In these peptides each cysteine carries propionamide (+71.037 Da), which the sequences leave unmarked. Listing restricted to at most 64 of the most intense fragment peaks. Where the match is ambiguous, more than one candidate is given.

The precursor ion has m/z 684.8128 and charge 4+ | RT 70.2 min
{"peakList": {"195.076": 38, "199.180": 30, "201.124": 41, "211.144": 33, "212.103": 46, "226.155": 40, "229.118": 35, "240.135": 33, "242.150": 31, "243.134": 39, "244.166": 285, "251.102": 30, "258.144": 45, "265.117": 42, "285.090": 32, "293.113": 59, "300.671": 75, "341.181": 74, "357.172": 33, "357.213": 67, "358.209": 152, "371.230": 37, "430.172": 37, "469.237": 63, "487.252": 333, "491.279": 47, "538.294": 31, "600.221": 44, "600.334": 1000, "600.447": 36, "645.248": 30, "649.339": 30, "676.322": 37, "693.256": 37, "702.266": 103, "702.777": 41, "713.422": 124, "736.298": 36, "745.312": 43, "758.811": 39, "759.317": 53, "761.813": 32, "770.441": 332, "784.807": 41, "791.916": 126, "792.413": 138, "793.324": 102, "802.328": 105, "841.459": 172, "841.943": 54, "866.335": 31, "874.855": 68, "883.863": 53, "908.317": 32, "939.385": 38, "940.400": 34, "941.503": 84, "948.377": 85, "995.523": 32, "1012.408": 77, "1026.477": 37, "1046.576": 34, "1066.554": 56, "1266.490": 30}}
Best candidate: NPW(diox)SM(ox)DENLMHISYEAGILENPK (medium, 70%); else NPW(diox)SMDENLM(ox)HISYEAGILENPK (very low, 20%)
The site of the modification is ambiguous.
Species: Bos taurus
Marked peaks for the leading candidate: 244.17 (y2), 358.21 (y3), 487.25 (y4), 600.33 (y5), 300.67 (y5(2+)), 713.42 (y6), 357.21 (y6(2+)), 770.44 (y7), 212.10 (b2), 430.17 (b3), 908.32 (b7), 1266.49 (b10), 702.27 (b11(2+)), 758.81 (b12(2+)), 802.33 (b13(2+)), 883.86 (b14(2+)), 948.38 (b15(2+)), 1012.41 (b17(2+)), 226.16 (y2-H2O), 341.18 (y3-NH3), 469.24 (y4-H2O), 195.08 (b2-NH3), 793.32 (b13-H2O(2+)), 874.86 (b14-H2O(2+)), 939.39 (b15-H2O(2+)), 201.12 (int(IS)), 242.15 (int(AGI)), 243.13 (int(LE)), 251.10 (int(SY)), 265.12 (int(YE-CO)), 293.11 (int(YE)), 759.32 (b12(2+) M+1)

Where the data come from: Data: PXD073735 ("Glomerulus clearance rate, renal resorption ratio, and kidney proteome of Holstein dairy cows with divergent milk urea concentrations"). In terms of species, the sample is from Bos taurus. Sample details: strain: German Holstein; material: kidney cortex and medulla; medium: total mixed ration, 15% crude protein. Proteins were cut into peptides with trypsin. Tandem mass spectra were obtained on Q Exactive HF.